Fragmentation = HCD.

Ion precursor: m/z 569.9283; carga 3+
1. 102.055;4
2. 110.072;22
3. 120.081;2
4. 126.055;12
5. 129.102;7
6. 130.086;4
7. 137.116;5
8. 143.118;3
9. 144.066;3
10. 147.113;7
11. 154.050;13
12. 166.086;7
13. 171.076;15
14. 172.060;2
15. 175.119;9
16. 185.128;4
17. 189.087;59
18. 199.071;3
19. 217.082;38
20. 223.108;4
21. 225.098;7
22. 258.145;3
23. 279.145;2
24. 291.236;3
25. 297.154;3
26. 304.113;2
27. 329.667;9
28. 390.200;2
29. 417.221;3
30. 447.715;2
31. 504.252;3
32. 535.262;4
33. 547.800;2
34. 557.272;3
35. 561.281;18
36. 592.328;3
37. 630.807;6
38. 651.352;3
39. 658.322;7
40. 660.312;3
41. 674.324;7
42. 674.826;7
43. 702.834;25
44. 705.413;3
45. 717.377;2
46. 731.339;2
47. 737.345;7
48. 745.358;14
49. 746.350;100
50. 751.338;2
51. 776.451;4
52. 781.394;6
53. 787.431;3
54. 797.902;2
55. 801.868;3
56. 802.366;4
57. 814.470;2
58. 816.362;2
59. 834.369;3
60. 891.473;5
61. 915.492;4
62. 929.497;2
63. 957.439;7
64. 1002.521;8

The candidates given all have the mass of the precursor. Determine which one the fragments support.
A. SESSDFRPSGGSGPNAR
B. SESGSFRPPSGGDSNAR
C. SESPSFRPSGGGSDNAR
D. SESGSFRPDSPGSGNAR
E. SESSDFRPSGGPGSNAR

Option D, SESGSFRPDSPGSGNAR. Series b and y, matched ions: 8 for A, 10 for B, 5 for C, 15 for D and 9 for E.

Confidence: 99%
Peak identities:
175.119: y1
417.221: y4
504.252: y5
658.322: y7
329.667: y7 2+
745.358: y8
957.439: y10
557.272: y11 2+
630.807: y12 2+
674.324: y13 2+
702.834: y14 2+
746.350: y15 2+
217.082: b2
304.113: b3
751.338: b7
737.345: y15-H2O 2+
801.868: y16-H2O 2+
802.366: y16-NH3 2+
199.071: b2-H2O
189.087: a2
102.055: immonium E
120.081: immonium F
674.826: y13 2+ iso1